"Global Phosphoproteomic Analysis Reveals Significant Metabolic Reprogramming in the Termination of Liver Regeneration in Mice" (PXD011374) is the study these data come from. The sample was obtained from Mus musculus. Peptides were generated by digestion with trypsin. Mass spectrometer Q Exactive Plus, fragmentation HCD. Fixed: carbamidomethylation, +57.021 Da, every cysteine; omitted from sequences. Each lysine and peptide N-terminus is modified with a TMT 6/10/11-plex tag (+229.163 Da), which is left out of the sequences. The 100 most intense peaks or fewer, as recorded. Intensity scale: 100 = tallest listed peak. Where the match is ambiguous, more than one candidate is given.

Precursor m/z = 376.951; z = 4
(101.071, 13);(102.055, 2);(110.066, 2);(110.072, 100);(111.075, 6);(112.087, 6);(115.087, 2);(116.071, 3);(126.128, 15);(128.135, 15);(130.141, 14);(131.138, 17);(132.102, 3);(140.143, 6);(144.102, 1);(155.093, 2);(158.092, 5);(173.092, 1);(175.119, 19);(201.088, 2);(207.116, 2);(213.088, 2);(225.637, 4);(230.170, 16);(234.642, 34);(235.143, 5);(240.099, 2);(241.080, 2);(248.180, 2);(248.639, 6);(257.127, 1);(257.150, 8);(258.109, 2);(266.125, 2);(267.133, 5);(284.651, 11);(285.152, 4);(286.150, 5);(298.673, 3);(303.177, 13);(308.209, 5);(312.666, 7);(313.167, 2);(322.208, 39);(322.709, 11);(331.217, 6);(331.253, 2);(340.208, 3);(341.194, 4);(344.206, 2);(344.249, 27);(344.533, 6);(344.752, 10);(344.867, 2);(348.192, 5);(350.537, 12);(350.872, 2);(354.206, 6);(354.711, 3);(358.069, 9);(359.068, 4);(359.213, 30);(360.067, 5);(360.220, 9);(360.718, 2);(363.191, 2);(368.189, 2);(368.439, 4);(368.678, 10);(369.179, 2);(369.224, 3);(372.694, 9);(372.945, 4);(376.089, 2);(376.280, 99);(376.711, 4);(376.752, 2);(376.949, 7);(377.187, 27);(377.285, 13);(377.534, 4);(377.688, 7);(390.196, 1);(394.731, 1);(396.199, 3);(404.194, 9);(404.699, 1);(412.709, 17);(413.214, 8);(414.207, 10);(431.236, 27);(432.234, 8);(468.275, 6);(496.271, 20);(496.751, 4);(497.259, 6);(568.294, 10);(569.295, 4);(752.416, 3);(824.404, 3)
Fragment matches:
175.119 → y1
303.177 → y2
431.236 → y3
568.294 → y4
284.651 → y4++
341.194 → y5++
752.416 → y6
359.213 → b1
496.271 → b2
248.639 → b2++
312.666 → b3++
824.404 → b5
412.709 → b5++
158.092 → y1-NH3
286.150 → y2-NH3
414.207 → y3-NH3
496.751 → y8-NH3++
368.678 → b4-NH3++
404.194 → b5-NH3++
331.217 → a1
468.275 → a2
372.694 → precursor-NH3++++
376.949 → precursor++++
173.092 → int EA-CO
201.088 → int EA
240.099 → int QE-H2O
257.127 → int QQ
258.109 → int QE
266.125 → int HQ
101.071 → Q immonium
102.055 → E immonium
110.072 → H immonium
112.087 → R-NH3 immonium
230.170 → cleaved tag
126.128 → reporter ion
128.135 → reporter ion
130.141 → reporter ion
131.138 → reporter ion
111.075 → H immonium isotope
285.152 → y4++ isotope
313.167 → b3++ isotope
360.220 → b1 isotope
369.179 → b4-NH3++ isotope
372.945 → precursor-NH3++++ isotope
404.699 → b5-NH3++ isotope
413.214 → b5++ isotope
569.295 → y4 isotope
Best candidate: EHQEALHQQR (prob. 0.99)
Elemental formula: C60[13C]4H102N21[15N]O20
Calculated mass: 1503.7745 Da
Backbone bonds with an ion: 9 of 9
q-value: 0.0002
From protein: Golgi integral membrane protein 4 (Golim4, Q8BXA1)
Residues: 392-401
Species: Mus musculus
Residues whose order the peaks leave open: none